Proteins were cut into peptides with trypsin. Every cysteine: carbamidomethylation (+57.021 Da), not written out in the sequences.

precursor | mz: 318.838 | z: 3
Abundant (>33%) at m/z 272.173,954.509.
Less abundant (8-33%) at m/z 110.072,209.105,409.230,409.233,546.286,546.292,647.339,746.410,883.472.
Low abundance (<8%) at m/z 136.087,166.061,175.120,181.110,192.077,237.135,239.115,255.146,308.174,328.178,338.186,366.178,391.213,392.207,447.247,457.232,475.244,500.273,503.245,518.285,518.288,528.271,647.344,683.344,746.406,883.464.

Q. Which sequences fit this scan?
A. AHVTHHPR
Probability correct: 0.99
Runners-up: none found

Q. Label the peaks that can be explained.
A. 175.120 (y1); 272.173 (y2); 409.230 (y3); 546.292 (y4); 647.339 (y5); 746.406 (y6); 883.464 (y7); 209.105 (b2); 308.174 (b3); 546.286 (b5); 683.344 (b6); 255.146 (y2-17); 392.207 (y3-17); 391.213 (b4-18); 528.271 (b5-18); 181.110 (a2); 518.285 (a5); 954.509 (p); 237.135 (int HV); 239.115 (int TH); 338.186 (int HVT); 475.244 (int HVTH); 110.072 (immonium H)

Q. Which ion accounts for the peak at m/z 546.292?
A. The identity of the m/z 546.292 peak is y4: the last 4 residues (HHPR), charge 1+.

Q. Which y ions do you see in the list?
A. y1, y2, y3, y4, y5, y6 and y7.

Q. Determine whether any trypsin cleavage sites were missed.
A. The peptide contains none.